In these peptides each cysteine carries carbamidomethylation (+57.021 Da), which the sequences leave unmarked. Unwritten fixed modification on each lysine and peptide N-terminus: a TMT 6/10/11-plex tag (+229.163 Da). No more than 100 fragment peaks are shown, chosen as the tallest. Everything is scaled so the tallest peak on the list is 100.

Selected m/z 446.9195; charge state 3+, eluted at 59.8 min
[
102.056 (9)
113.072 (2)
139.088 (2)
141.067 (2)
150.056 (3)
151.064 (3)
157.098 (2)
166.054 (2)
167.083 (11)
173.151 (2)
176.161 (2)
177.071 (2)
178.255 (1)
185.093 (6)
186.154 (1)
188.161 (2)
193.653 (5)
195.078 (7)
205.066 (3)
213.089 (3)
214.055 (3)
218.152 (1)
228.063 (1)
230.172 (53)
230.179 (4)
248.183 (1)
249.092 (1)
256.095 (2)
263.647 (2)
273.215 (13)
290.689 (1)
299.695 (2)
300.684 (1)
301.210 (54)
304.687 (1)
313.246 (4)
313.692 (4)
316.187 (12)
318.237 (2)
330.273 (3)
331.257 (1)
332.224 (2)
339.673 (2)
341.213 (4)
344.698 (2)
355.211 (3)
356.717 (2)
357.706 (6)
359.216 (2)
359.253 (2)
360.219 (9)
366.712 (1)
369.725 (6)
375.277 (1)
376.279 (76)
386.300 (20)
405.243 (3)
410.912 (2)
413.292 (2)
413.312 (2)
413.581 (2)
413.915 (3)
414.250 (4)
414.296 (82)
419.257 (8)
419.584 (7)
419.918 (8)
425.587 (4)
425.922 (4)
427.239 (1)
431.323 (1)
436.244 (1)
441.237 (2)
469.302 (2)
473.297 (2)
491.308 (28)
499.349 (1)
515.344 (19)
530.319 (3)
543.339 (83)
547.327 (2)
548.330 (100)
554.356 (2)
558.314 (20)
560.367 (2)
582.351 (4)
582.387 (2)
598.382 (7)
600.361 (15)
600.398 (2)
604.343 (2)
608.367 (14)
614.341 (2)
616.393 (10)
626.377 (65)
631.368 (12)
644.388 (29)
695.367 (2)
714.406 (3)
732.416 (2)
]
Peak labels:
| m/z | ion |
|---|---|
| 102.056 | immonium E |
| 177.071 | int. M[Oxidation]G-CO |
| 205.066 | int. M[Oxidation]G |
| 230.172 | intact tag |
| 249.092 | int. TM[Oxidation] |
| 273.215 | a1 |
| 301.210 | b1 |
| 339.673 | y4-NH3(2+) |
| 359.253 | y1-NH3 |
| 376.279 | y1 |
| 386.300 | a2 |
| 414.296 | b2 |
| 425.587 | parent-CH4SO(3+) |
| 425.922 | parent-CH4SO(3+) isotope |
| 473.297 | y2-H2O |
| 491.308 | y2 |
| 515.344 | a3 |
| 530.319 | y3-H2O |
| 543.339 | b3 |
| 548.330 | y3 |
| 616.393 | a4 |
| 626.377 | b4-H2O |
| 631.368 | y4-CH4SO |
| 644.388 | b4 |
| 695.367 | y4 |
| 732.416 | y5-CH4SO |
Proposed sequence: AIETM[Oxidation]GDK
How sure: 99%
Also possible: none close
Modifications: oxidation on M5; Molecular formula: C51[13C]8H101N11[15N]2O19S; Monoisotopic mass: 1337.7266 Da; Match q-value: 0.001; Species: Desulfitobacterium hafniense

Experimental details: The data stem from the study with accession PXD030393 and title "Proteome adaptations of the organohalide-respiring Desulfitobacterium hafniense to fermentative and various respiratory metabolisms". The origin of the sample is Desulfitobacterium hafniense DCB-2. The protease used was trypsin. The instrument in this experiment was Orbitrap Fusion Lumos; ions were fragmented by HCD.